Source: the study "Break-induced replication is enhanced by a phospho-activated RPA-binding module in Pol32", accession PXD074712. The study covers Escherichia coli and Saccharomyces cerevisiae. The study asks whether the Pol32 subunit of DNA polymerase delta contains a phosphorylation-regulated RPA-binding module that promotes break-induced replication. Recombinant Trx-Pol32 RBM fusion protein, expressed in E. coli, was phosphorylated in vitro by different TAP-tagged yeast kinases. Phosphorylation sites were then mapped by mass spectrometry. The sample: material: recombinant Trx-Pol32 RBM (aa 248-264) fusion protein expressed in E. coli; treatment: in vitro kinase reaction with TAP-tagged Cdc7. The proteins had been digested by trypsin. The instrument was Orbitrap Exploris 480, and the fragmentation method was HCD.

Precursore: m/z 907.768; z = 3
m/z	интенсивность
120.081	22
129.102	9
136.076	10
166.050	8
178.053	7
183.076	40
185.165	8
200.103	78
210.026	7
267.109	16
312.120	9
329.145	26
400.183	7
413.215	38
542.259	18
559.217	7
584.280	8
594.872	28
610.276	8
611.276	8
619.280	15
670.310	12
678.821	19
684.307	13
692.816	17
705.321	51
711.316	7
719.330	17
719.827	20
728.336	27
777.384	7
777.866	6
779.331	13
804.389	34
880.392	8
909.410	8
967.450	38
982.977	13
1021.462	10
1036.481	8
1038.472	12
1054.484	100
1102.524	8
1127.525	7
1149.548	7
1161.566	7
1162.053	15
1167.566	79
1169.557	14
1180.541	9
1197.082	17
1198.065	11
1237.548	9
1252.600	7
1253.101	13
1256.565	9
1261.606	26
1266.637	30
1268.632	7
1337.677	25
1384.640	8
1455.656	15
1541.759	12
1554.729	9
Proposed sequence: AQEATQQHGTQGFAVLSYVYEHEK
Reliability: secure
Competing matches: none in contention
Modified residues: none
Chemical formula: C120H177N33O40
Theoretical neutral mass: 2720.2831 Da
Bonds covered: 15 of 23
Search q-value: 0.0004
From protein: Nickel-responsive regulator (nikR, P0A6Z8)
Residues: 41-64
Protein's organism: Escherichia coli
Measured neutral mass: 2720.282 Da
Peptide ends: one end was not made by the enzyme
Residues the ladder does not order: A1-Q2, T5-Q7, H8-Q11, H22-K24
Assigned peaks: 413.215 is y3, 542.259 is y4, 705.321 is y5, 804.389 is y6, 967.450 is y7, 1054.484 is y8, 1167.566 is y9, 584.280 is y9^2+, 1266.637 is y10, 1337.677 is y11, 1541.759 is y13, 982.977 is y17^2+, 1161.566 is y20^2+, 1197.082 is y21^2+, 1261.606 is y22^2+, 200.103 is b2, 329.145 is b3, 400.183 is b4, 1180.541 is b11, 1237.548 is b12, 619.280 is b12^2+, 1384.640 is b13, 692.816 is b13^2+, 1455.656 is b14, 728.336 is b14^2+, 1554.729 is b15, 777.866 is b15^2+, 129.102 is y1-H2O, 1036.481 is y8-H2O, 1149.548 is y9-H2O, 1102.524 is y19-NH3^2+, 1252.600 is y22-H2O^2+, 1253.101 is y22-NH3^2+, 183.076 is b2-NH3, 312.120 is b3-NH3, 611.276 is b6-H2O, 610.276 is b12-H2O^2+, 684.307 is b13-NH3^2+, 719.330 is b14-H2O^2+, 719.827 is b14-NH3^2+, 267.109 is int(EH), 559.217 is int(YEHE), 120.081 is F immonium, 136.076 is Y immonium